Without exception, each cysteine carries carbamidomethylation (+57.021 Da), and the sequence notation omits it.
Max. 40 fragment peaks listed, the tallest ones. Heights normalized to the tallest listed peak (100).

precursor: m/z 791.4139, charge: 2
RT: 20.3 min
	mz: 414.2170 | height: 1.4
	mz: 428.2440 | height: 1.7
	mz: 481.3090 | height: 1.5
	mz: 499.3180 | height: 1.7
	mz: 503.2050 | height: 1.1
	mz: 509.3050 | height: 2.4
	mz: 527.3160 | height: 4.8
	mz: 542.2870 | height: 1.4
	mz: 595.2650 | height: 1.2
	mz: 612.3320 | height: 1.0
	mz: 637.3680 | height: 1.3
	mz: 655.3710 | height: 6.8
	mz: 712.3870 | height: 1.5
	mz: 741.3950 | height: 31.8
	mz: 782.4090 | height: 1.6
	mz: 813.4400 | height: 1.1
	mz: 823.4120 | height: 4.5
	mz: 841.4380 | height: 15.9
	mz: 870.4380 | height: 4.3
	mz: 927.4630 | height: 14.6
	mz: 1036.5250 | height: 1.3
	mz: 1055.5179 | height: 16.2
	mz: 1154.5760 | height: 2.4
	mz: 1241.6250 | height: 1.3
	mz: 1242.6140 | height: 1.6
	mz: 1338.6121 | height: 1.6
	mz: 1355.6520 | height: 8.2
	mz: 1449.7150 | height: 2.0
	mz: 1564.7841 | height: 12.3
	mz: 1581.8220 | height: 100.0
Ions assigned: [(741.3950, "y(8)"), (870.4380, "y(9)"), (927.4630, "y(10)"), (1055.5179, "y(11)"), (1154.5760, "y(12)"), (1241.6250, "y(13)"), (1355.6520, "y(14)"), (428.2440, "b(4)"), (527.3160, "b(5)"), (655.3710, "b(6)"), (712.3870, "b(7)"), (841.4380, "b(8)"), (1338.6121, "y(14)-NH3"), (509.3050, "b(5)-H2O"), (637.3680, "b(6)-H2O"), (823.4120, "b(8)-H2O"), (499.3180, "a(5)"), (813.4400, "a(8)"), (782.4090, "p-H2O++"), (1581.8220, "p")]
Putative peptide: LLNSVQGEPGGGNALR, probable, 90%
From protein: Oxysterol-binding protein (PDIGIT_LOCUS7791, A0A9W4UF04)
Position in protein: 522-537
Protein's organism: Periconia digitata
Neutral mass: 1580.813 Da
Residues whose order the peaks leave open: P9-R16

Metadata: The sample comes from Periconia digitata. Recorded for this sample: strain: Y3 (CNCM I-4278); material: mycelium. Cleavage enzyme: trypsin. Acquisition instrument: timsTOF Pro.